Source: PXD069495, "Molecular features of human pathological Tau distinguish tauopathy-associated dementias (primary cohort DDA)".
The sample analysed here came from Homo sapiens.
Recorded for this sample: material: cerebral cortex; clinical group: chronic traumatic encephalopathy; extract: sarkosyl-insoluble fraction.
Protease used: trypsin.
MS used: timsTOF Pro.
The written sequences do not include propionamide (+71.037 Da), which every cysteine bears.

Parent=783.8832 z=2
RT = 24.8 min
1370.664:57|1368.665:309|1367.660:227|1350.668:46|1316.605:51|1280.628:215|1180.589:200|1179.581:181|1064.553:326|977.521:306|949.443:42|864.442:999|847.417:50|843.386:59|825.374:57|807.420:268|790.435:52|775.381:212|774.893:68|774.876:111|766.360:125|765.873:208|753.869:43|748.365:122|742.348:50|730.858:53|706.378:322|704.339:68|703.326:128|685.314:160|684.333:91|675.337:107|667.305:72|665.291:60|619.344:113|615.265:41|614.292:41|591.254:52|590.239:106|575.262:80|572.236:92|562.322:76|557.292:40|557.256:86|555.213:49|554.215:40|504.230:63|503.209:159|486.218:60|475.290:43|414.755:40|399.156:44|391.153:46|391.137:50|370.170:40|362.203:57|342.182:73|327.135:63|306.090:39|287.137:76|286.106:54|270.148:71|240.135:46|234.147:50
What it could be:
  AQSTDSLGTSGSLQSK | 99%
Elemental formula: C62H107N19O28
Theoretical neutral mass: 1565.7533 Da
Mass error: -0.9 ppm
Backbone bonds with an ion: 14 of 15
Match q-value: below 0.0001
Organism: Homo sapiens
Neutral mass: 1565.752 Da
Peak labels:
864.442: y9
1064.553: y11
706.378: y7
1368.665: y14 13C
977.521: y10
807.420: y8
1367.660: y14
1280.628: y13
775.381: parent-NH3 2+
1180.589: y12 13C
1179.581: y12
685.314: b7-H2O
503.209: b5
703.326: b7
748.365: y15 2+
619.344: y6
774.876: parent-H2O 2+
675.337: y14-H2O 2+
590.239: b6
572.236: b6-H2O
684.333: y14 2+
562.322: y5
287.137: b3
843.386: b9-H2O
362.203: y3
1316.605: b14-NH3
234.147: y2
742.348: b8-H2O
847.417: y9-NH3
475.290: y4
370.170: b4-H2O